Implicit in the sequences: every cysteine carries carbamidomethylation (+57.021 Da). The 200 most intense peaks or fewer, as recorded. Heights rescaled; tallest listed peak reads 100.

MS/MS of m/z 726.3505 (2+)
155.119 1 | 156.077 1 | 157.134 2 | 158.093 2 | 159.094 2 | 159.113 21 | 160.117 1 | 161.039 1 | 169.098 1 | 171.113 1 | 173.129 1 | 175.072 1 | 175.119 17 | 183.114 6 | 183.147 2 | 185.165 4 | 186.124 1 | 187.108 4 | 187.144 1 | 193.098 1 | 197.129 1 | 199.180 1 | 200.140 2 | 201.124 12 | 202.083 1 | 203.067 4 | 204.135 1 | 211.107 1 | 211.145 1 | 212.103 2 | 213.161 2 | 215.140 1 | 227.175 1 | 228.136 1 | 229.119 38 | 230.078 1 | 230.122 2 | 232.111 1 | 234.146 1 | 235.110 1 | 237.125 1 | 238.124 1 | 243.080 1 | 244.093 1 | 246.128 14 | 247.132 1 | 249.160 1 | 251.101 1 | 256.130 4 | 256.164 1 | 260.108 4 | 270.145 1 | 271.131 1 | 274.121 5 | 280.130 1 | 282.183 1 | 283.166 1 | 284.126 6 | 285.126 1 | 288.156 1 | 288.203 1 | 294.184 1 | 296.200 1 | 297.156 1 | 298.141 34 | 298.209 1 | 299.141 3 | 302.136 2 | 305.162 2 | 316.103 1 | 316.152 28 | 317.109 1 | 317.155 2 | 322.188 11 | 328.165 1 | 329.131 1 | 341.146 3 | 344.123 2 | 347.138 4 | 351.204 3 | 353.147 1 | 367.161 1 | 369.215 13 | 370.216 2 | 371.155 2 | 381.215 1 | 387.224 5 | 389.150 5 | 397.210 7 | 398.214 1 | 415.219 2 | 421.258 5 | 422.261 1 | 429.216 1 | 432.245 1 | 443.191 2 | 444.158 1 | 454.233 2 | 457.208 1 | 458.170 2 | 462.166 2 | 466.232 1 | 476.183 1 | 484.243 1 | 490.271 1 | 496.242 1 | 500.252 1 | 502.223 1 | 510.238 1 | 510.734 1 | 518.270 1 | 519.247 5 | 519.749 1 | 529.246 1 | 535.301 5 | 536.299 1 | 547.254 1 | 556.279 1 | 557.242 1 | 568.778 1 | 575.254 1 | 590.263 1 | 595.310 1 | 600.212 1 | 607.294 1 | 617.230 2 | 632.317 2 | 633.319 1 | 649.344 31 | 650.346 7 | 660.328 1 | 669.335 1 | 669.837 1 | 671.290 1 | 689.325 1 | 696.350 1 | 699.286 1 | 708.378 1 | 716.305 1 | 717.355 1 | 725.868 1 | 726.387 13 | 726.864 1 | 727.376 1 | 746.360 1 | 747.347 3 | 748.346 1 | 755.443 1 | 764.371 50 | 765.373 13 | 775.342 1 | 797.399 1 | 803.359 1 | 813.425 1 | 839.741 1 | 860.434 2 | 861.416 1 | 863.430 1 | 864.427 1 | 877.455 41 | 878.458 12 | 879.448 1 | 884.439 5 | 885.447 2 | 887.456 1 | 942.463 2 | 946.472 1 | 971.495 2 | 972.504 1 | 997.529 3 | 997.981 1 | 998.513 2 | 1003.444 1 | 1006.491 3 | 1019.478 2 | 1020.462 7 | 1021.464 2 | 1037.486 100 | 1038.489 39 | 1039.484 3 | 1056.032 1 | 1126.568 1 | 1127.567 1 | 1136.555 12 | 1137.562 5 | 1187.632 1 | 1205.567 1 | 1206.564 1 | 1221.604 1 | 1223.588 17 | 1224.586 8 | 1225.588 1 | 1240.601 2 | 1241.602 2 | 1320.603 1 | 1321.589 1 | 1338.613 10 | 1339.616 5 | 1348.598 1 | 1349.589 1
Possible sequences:
#1 LDSVCIDNNVFR (99%)
Calculated mass: 1450.6875 Da | Precursor mass error: -0.7 ppm | Backbone bonds with an ion: 11 of 11
Interpreted peaks: 175.12 is y1, 322.19 is y2, 421.26 is y3, 535.30 is y4, 649.34 is y5, 764.37 is y6, 877.46 is y7, 1037.49 is y8, 519.25 is y8++, 1136.56 is y9, 568.78 is y9++, 1223.59 is y10, 1338.61 is y11, 229.12 is b2, 316.15 is b3, 415.22 is b4, 575.25 is b5, 803.36 is b7, 158.09 is y1-NH3, 305.16 is y2-NH3, 518.27 is y4-NH3, 632.32 is y5-NH3, 746.36 is y6-H2O, 747.35 is y6-NH3, 860.43 is y7-NH3, 1019.48 is y8-H2O, 1020.46 is y8-NH3, 510.24 is y8-H2O++, 510.73 is y8-NH3++, 1205.57 is y10-H2O, 1206.56 is y10-NH3, 1320.60 is y11-H2O, 1321.59 is y11-NH3, 211.11 is b2-H2O, 298.14 is b3-H2O, 397.21 is b4-H2O, 557.24 is b5-H2O, 201.12 is a2, 288.16 is a3, 387.22 is a4, 547.25 is a5, 159.11 is int SV-CO, 169.10 is int SV-H2O, 175.07 is int DS-CO, 187.11 is int SV, 202.08 is int DN-CO, 203.07 is int DS, 230.08 is int DN, 232.11 is int VC-CO, 246.13 is int CI-CO, 260.11 is int VC, 274.12 is int CI, 284.13 is int DSV-H2O, 302.14 is int DSV, 328.17 is int NNV, 329.13 is int SVC-H2O, 344.12 is int DNN, 347.14 is int SVC, 389.15 is int CID, 443.19 is int DNNV, 457.21 is int IDNN, 462.17 is int DSVC, 160.12 is int SV-CO 13C, 230.12 is b2 13C, 247.13 is int CI-CO 13C, 285.13 is int DSV-H2O 13C, 299.14 is b3-H2O 13C, 317.16 is b3 13C, 398.21 is b4-H2O 13C, 422.26 is y3 13C, 519.75 is y8++ 13C, 536.30 is y4 13C, 633.32 is y5-NH3 13C, 650.35 is y5 13C, 748.35 is y6-NH3 13C, 765.37 is y6 13C, 878.46 is y7 13C, 1021.46 is y8-NH3 13C, 1038.49 is y8 13C, 1039.48 is y8 13C2, 1137.56 is y9 13C, 1224.59 is y10 13C, 1225.59 is y10 13C2, 1339.62 is y11 13C

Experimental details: The sample comes from Bombyx mori. Recorded for this sample: material: whole animal; time: pupa, day 3 post-pupation; stage: pupa. The protein sample was treated with trypsin for digestion. For these measurements the instrument was Orbitrap Exploris 480 and fragmentation was done by HCD.